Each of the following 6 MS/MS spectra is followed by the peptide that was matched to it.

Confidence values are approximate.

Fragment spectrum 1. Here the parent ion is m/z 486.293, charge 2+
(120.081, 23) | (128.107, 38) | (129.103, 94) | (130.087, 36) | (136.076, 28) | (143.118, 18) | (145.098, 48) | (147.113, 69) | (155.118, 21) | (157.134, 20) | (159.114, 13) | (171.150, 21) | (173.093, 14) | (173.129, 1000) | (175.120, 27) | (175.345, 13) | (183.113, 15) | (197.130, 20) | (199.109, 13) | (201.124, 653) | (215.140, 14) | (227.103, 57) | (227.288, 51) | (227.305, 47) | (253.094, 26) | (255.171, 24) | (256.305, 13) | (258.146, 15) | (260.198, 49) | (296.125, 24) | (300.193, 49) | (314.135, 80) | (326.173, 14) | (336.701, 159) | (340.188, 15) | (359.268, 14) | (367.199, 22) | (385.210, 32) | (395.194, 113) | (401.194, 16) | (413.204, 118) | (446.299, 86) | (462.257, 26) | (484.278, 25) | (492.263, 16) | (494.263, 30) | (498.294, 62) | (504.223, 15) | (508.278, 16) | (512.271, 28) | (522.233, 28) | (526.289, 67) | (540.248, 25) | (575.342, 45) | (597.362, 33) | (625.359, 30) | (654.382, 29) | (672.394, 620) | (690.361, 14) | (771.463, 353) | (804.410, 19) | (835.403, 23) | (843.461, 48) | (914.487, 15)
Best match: TVVPESVLK, probability 99%
Peaks accounted for:
(120.081, 23) <none> | (128.107, 38) <none> | (129.103, 94) <y1-H2O> | (130.087, 36) <y1-NH3> | (136.076, 28) <none> | (143.118, 18) <none> | (145.098, 48) <none> | (147.113, 69) <y1> | (155.118, 21) <none> | (157.134, 20) <none> | (159.114, 13) <none> | (171.150, 21) <none> | (173.093, 14) <none> | (173.129, 1000) <a2> | (175.120, 27) <none> | (175.345, 13) <none> | (183.113, 15) <b2-H2O> | (197.130, 20) <int(VP)> | (199.109, 13) <int(PE-CO)> | (201.124, 653) <b2> | (215.140, 14) <y4-NH3²⁺> | (227.103, 57) <int(PE)> | (227.288, 51) <none> | (227.305, 47) <none> | (253.094, 26) <none> | (255.171, 24) <none> | (256.305, 13) <none> | (258.146, 15) <none> | (260.198, 49) <y2> | (296.125, 24) <int(PES-H2O)> | (300.193, 49) <b3> | (314.135, 80) <int(PES)> | (326.173, 14) <int(VPE)> | (336.701, 159) <y6²⁺> | (340.188, 15) <none> | (359.268, 14) <y3> | (367.199, 22) <none> | (385.210, 32) <none> | (395.194, 113) <none> | (401.194, 16) <none> | (413.204, 118) <int(VPES)> | (446.299, 86) <y4> | (462.257, 26) <none> | (484.278, 25) <none> | (492.263, 16) <none> | (494.263, 30) <none> | (498.294, 62) <a5> | (504.223, 15) <none> | (508.278, 16) <b5-H2O> | (512.271, 28) <none> | (522.233, 28) <none> | (526.289, 67) <b5> | (540.248, 25) <none> | (575.342, 45) <y5> | (597.362, 33) <none> | (625.359, 30) <none> | (654.382, 29) <y6-H2O> | (672.394, 620) <y6> | (690.361, 14) <none> | (771.463, 353) <y7> | (804.410, 19) <none> | (835.403, 23) <none> | (843.461, 48) <none> | (914.487, 15) <none>

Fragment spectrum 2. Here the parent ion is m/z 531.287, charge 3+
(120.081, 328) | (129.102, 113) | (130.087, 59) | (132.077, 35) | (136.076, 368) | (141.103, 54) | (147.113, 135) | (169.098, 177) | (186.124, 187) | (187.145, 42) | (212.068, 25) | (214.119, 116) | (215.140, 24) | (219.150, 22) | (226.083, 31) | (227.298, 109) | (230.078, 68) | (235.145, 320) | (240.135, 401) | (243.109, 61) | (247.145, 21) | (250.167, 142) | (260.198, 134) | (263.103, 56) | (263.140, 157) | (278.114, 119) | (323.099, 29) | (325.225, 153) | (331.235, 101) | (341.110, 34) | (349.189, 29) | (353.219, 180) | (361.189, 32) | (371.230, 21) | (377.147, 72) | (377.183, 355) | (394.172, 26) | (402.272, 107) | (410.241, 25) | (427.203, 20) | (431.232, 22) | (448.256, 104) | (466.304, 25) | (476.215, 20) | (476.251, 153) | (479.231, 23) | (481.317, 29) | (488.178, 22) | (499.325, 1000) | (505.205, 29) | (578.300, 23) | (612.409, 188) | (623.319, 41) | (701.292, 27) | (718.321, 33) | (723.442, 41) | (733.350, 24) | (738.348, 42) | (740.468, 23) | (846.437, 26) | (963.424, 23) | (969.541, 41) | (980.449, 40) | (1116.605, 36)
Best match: VYNVFDNQLPAALK, probability 99%
Peaks accounted for:
(120.081, 328) <imm F> | (129.102, 113) <y1-H2O> | (130.087, 59) <y1-NH3> | (132.077, 35) <none> | (136.076, 368) <imm Y> | (141.103, 54) <int(PA-CO)> | (147.113, 135) <y1> | (169.098, 177) <int(PA)> | (186.124, 187) <int(NV-CO)> | (187.145, 42) <none> | (212.068, 25) <none> | (214.119, 116) <int(NV)> | (215.140, 24) <none> | (219.150, 22) <int(VF-CO)> | (226.083, 31) <none> | (227.298, 109) <none> | (230.078, 68) <int(DN)> | (235.145, 320) <a2> | (240.135, 401) <int(PAA)> | (243.109, 61) <int(NQ)> | (247.145, 21) <int(VF)> | (250.167, 142) <y5²⁺> | (260.198, 134) <y2> | (263.103, 56) <int(FD)> | (263.140, 157) <b2> | (278.114, 119) <int(YN)> | (323.099, 29) <none> | (325.225, 153) <none> | (331.235, 101) <y3> | (341.110, 34) <none> | (349.189, 29) <a3> | (353.219, 180) <int(LPAA)> | (361.189, 32) <int(NVF)> | (371.230, 21) <none> | (377.147, 72) <int(FDN)> | (377.183, 355) <b3> | (394.172, 26) <none> | (402.272, 107) <y4> | (410.241, 25) <int(QLPA)> | (427.203, 20) <none> | (431.232, 22) <none> | (448.256, 104) <a4> | (466.304, 25) <none> | (476.215, 20) <int(NVFD)> | (476.251, 153) <b4> | (479.231, 23) <none> | (481.317, 29) <none> | (488.178, 22) <none> | (499.325, 1000) <y5> | (505.205, 29) <int(FDNQ)> | (578.300, 23) <none> | (612.409, 188) <y6> | (623.319, 41) <b5> | (701.292, 27) <none> | (718.321, 33) <none> | (723.442, 41) <y7-NH3> | (733.350, 24) <none> | (738.348, 42) <b6> | (740.468, 23) <y7> | (846.437, 26) <none> | (963.424, 23) <b8-NH3> | (969.541, 41) <y9> | (980.449, 40) <b8> | (1116.605, 36) <y10>

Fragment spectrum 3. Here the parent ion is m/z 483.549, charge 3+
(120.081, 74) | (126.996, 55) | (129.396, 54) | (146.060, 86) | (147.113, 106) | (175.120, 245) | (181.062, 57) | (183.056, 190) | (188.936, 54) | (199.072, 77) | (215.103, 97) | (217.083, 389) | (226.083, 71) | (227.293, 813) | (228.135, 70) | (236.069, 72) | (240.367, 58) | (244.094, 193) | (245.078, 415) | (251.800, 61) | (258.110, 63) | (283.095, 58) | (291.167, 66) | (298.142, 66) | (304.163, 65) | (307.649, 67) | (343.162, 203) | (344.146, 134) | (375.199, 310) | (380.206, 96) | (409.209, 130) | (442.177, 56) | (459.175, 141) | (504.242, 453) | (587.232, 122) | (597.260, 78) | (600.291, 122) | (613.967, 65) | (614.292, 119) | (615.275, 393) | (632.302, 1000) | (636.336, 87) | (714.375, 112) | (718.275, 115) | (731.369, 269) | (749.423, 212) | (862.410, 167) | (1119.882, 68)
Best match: DEVDQMVQEAER, probability 99%
Peaks accounted for:
(120.081, 74) <none> | (126.996, 55) <none> | (129.396, 54) <none> | (146.060, 86) <none> | (147.113, 106) <none> | (175.120, 245) <y1> | (181.062, 57) <none> | (183.056, 190) <none> | (188.936, 54) <none> | (199.072, 77) <none> | (215.103, 97) <int(VD)> | (217.083, 389) <a2> | (226.083, 71) <none> | (227.293, 813) <none> | (228.135, 70) <int(VQ)> | (236.069, 72) <none> | (240.367, 58) <none> | (244.094, 193) <int(DQ)> | (245.078, 415) <b2> | (251.800, 61) <none> | (258.110, 63) <int(QE)> | (283.095, 58) <none> | (291.167, 66) <none> | (298.142, 66) <none> | (304.163, 65) <y2> | (307.649, 67) <y5-H2O²⁺> | (343.162, 203) <int(VDQ)> | (344.146, 134) <b3> | (375.199, 310) <y3> | (380.206, 96) <none> | (409.209, 130) <none> | (442.177, 56) <none> | (459.175, 141) <b4> | (504.242, 453) <y4> | (587.232, 122) <b5> | (597.260, 78) <none> | (600.291, 122) <none> | (613.967, 65) <none> | (614.292, 119) <y5-H2O> | (615.275, 393) <y5-NH3> | (632.302, 1000) <y5> | (636.336, 87) <none> | (714.375, 112) <none> | (718.275, 115) <b6> | (731.369, 269) <y6> | (749.423, 212) <none> | (862.410, 167) <y7> | (1119.882, 68) <none>

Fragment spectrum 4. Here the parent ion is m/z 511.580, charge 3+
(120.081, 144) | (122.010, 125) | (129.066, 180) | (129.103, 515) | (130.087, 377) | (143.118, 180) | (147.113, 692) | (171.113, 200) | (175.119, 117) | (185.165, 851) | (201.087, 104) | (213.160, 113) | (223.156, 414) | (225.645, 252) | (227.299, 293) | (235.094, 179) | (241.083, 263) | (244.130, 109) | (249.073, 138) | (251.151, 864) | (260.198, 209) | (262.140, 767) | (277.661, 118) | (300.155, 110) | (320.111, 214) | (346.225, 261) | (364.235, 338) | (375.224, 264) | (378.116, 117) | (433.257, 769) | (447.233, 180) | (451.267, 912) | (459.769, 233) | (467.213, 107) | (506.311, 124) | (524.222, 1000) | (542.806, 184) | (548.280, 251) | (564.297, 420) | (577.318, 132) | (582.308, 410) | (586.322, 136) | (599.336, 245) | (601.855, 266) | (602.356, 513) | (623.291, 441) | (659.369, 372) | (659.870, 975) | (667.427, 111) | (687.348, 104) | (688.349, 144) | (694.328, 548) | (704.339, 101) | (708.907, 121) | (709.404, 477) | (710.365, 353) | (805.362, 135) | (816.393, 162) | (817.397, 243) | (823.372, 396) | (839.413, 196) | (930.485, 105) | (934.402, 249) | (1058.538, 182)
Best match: HLLSMQEAVC(mmts)IDK, probability 99%
Peaks accounted for:
(120.081, 144) <none> | (122.010, 125) <none> | (129.066, 180) <none> | (129.103, 515) <y1-H2O> | (130.087, 377) <y1-NH3> | (143.118, 180) <int(AV-CO)> | (147.113, 692) <y1> | (171.113, 200) <int(AV)> | (175.119, 117) <none> | (185.165, 851) <none> | (201.087, 104) <int(EA)> | (213.160, 113) <none> | (223.156, 414) <a2> | (225.645, 252) <none> | (227.299, 293) <none> | (235.094, 179) <none> | (241.083, 263) <none> | (244.130, 109) <y2-H2O> | (249.073, 138) <int(VC(mmts))> | (251.151, 864) <b2> | (260.198, 209) <none> | (262.140, 767) <y2> | (277.661, 118) <none> | (300.155, 110) <int(EAV)> | (320.111, 214) <int(AVC(mmts))> | (346.225, 261) <b3-H2O> | (364.235, 338) <b3> | (375.224, 264) <y3> | (378.116, 117) <int(C(mmts)ID)> | (433.257, 769) <b4-H2O> | (447.233, 180) <none> | (451.267, 912) <b4> | (459.769, 233) <none> | (467.213, 107) <y8-H2O²⁺> | (506.311, 124) <none> | (524.222, 1000) <y4> | (542.806, 184) <none> | (548.280, 251) <none> | (564.297, 420) <b5-H2O> | (577.318, 132) <none> | (582.308, 410) <b5> | (586.322, 136) <none> | (599.336, 245) <none> | (601.855, 266) <none> | (602.356, 513) <none> | (623.291, 441) <y5> | (659.369, 372) <none> | (659.870, 975) <none> | (667.427, 111) <none> | (687.348, 104) <none> | (688.349, 144) <none> | (694.328, 548) <y6> | (704.339, 101) <none> | (708.907, 121) <none> | (709.404, 477) <none> | (710.365, 353) <b6> | (805.362, 135) <y7-H2O> | (816.393, 162) <none> | (817.397, 243) <none> | (823.372, 396) <y7> | (839.413, 196) <b7> | (930.485, 105) <none> | (934.402, 249) <y8-NH3> | (1058.538, 182) <none>

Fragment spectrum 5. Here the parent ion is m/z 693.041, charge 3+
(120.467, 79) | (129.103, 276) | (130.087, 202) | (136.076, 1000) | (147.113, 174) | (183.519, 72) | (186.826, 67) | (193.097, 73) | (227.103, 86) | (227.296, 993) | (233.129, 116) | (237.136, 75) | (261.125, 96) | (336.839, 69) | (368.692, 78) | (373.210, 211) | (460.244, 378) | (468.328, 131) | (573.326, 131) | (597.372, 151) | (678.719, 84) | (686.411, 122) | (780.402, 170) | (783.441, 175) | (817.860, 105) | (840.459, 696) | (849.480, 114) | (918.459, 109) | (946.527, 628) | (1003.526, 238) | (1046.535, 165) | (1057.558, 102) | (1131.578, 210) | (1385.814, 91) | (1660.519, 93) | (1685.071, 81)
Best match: RVVLEADGYQPYLISPEK, probability 90%
Peaks accounted for:
(120.467, 79) <none> | (129.103, 276) <y1-H2O> | (130.087, 202) <y1-NH3> | (136.076, 1000) <imm Y> | (147.113, 174) <y1> | (183.519, 72) <none> | (186.826, 67) <none> | (193.097, 73) <none> | (227.103, 86) <int(PE)> | (227.296, 993) <none> | (233.129, 116) <int(PY-CO)> | (237.136, 75) <none> | (261.125, 96) <int(PY)> | (336.839, 69) <none> | (368.692, 78) <none> | (373.210, 211) <y3> | (460.244, 378) <y4> | (468.328, 131) <b4> | (573.326, 131) <y5> | (597.372, 151) <b5> | (678.719, 84) <none> | (686.411, 122) <y6> | (780.402, 170) <none> | (783.441, 175) <b7> | (817.860, 105) <none> | (840.459, 696) <b8> | (849.480, 114) <y7> | (918.459, 109) <none> | (946.527, 628) <y8> | (1003.526, 238) <b9> | (1046.535, 165) <none> | (1057.558, 102) <y9-NH3> | (1131.578, 210) <b10> | (1385.814, 91) <none> | (1660.519, 93) <none> | (1685.071, 81) <none>

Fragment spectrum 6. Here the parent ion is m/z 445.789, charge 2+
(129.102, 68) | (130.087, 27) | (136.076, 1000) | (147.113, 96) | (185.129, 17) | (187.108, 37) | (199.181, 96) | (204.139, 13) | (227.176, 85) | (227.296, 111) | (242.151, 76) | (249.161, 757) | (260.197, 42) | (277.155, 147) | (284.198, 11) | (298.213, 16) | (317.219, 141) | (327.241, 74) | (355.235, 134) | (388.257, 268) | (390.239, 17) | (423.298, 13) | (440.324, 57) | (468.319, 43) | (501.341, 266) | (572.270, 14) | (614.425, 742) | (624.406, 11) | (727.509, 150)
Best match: YIILAGLK, probability 99%
Peaks accounted for:
(129.102, 68) <y1-H2O> | (130.087, 27) <y1-NH3> | (136.076, 1000) <imm Y> | (147.113, 96) <y1> | (185.129, 17) <int(LA)> | (187.108, 37) <none> | (199.181, 96) <int(II-CO)> | (204.139, 13) <none> | (227.176, 85) <int(II)> | (227.296, 111) <none> | (242.151, 76) <int(LAG)> | (249.161, 757) <a2> | (260.197, 42) <y2> | (277.155, 147) <b2> | (284.198, 11) <none> | (298.213, 16) <int(ILA)> | (317.219, 141) <y3> | (327.241, 74) <none> | (355.235, 134) <int(ILAG)> | (388.257, 268) <y4> | (390.239, 17) <b3> | (423.298, 13) <none> | (440.324, 57) <none> | (468.319, 43) <none> | (501.341, 266) <y5> | (572.270, 14) <none> | (614.425, 742) <y6> | (624.406, 11) <none> | (727.509, 150) <y7>

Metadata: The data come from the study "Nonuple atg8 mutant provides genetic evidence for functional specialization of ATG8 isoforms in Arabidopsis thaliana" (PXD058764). The sample material stems from Arabidopsis thaliana. Recorded for this sample: strain: Col-0; material: seedlings, 7-day-old; extract: streptavidin pull-down of biotinylated proteins, on-bead trypsin digest. enzyme=trypsin. Run on Orbitrap Exploris 480, fragmented with HCD.